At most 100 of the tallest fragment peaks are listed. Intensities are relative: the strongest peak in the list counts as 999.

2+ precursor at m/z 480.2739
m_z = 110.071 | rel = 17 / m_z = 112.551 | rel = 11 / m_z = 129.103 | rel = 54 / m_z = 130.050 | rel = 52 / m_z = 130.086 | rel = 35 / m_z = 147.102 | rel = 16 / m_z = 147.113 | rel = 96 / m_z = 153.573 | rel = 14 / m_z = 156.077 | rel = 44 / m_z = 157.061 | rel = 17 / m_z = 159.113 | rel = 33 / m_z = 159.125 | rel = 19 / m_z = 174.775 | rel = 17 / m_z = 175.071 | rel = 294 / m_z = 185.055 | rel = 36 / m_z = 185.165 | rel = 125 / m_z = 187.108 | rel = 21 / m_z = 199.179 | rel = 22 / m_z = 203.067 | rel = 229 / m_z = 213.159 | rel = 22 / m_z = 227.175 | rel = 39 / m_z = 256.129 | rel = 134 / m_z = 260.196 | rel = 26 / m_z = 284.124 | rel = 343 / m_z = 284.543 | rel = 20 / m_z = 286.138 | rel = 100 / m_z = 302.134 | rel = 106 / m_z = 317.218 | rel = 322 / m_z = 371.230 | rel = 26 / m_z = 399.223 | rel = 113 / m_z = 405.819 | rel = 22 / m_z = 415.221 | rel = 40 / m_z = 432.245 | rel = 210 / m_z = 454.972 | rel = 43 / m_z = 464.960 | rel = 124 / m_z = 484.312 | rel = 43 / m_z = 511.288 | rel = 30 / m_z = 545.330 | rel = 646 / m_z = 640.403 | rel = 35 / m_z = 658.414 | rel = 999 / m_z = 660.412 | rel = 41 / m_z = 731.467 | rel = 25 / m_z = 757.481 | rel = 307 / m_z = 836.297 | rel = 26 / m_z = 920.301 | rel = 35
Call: N(deam)SVILDGLK, 0.99
PTMs: deamidation on N1
Calculated monoisotopic mass: 958.5335 Da
Error: -0.3 ppm
Intensity explained: 85%
Bonds covered: 7 of 8
Measured neutral mass: 958.533 Da
Residues the ladder does not order: N1-S2
Identified fragments:
129.103,y1-H2O+
130.086,y1-NH3+
147.113,y1+
159.113,internal-SV-CO
175.071,a2+
185.055,b2-H2O+
185.165,internal-VI-CO
187.108,internal-SV
199.179,internal-IL-CO
203.067,b2+
213.159,internal-VI
227.175,internal-IL
260.196,y2+
284.124,b3-H2O+
286.138,internal-LDG
302.134,b3+
317.218,y3+
399.223,internal-ILDG
415.221,b4+
432.245,y4+
545.330,y5+
640.403,y6-H2O+
658.414,y6+
757.481,y7+

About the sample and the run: The sample derives from Homo sapiens. The data were collected using HCD fragmentation.